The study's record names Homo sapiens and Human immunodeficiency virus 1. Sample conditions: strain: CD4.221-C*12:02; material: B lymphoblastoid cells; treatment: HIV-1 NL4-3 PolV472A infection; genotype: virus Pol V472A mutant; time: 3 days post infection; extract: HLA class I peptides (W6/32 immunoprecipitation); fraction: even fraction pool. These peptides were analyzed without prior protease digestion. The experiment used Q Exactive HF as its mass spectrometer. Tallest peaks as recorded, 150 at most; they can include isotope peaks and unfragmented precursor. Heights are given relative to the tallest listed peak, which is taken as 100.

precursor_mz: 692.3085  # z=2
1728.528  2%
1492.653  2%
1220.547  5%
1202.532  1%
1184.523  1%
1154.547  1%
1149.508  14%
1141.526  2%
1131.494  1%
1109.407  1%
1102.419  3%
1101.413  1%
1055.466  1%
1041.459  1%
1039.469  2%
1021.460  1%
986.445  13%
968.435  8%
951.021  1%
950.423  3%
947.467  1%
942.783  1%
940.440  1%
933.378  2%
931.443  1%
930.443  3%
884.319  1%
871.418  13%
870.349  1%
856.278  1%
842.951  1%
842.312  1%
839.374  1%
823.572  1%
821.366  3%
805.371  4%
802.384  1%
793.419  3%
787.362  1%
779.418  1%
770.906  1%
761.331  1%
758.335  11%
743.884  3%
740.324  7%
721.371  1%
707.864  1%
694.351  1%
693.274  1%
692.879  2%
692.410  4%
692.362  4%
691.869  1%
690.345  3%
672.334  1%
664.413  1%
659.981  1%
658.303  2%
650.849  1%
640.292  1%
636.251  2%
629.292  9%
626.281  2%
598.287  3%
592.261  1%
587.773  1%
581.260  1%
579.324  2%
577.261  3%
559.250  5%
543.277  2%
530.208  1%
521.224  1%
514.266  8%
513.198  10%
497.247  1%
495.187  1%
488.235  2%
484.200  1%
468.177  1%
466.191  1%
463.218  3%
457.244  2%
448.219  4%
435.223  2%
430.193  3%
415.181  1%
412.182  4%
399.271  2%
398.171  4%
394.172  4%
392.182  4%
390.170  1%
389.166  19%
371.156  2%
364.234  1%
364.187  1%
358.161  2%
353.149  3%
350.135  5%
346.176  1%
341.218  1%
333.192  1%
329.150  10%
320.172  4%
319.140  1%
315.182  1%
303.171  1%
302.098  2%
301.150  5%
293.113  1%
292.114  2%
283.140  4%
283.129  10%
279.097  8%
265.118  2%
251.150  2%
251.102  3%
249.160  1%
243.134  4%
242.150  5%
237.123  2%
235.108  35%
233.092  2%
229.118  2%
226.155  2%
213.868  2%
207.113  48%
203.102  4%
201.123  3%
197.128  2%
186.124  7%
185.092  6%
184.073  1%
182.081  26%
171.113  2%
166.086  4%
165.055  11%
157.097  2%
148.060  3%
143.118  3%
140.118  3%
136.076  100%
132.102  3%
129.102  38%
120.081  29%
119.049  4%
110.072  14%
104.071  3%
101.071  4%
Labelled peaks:
* 182.081 = y1
* 329.150 = y2
* 457.244 = y3
* 514.266 = y4
* 629.292 = y5
* 758.335 = y6
* 871.418 = y7
* 986.445 = y8
* 1149.508 = y9
* 1220.547 = y10
* 235.108 = b2
* 398.171 = b3
* 513.198 = b4
* 626.281 = b5
* 870.349 = b7
* 1055.466 = b9
* 1202.532 = b10
* 740.324 = y6-H2O
* 371.156 = y6-NH3++
* 968.435 = y8-H2O
* 1131.494 = y9-H2O
* 495.187 = b4-H2O
* 1184.523 = b10-H2O
* 207.113 = a2
* 598.287 = a5
* 186.124 = internal GK
* 201.123 = internal DI-CO
* 229.118 = internal DI
* 243.134 = internal IE
* 251.102 = internal YD-CO
* 279.097 = internal YD
* 301.150 = internal DGK
* 302.098 = internal EDG
* 333.192 = internal GKF
* 350.135 = internal AYD
* 358.161 = internal DIE
* 392.182 = internal YDI
* 415.181 = internal IEDG
* 430.193 = internal EDGK
* 448.219 = internal DGKF
* 463.218 = internal AYDI
* 521.224 = internal YDIE
* 120.081 = immonium F
* 136.076 = immonium Y
Putative peptide: YAYDIEDGKFY
How sure: 0.99
Could also be: -
Modifications: none
Theoretical neutral mass: 1382.6030 Da
Precursor error: -0.4 ppm
Share of listed intensity explained: 60%
Bond coverage: 10 of 10
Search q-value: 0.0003
Taxon: Homo sapiens
Observed mass: 1382.602 Da
Residues the ladder does not order: none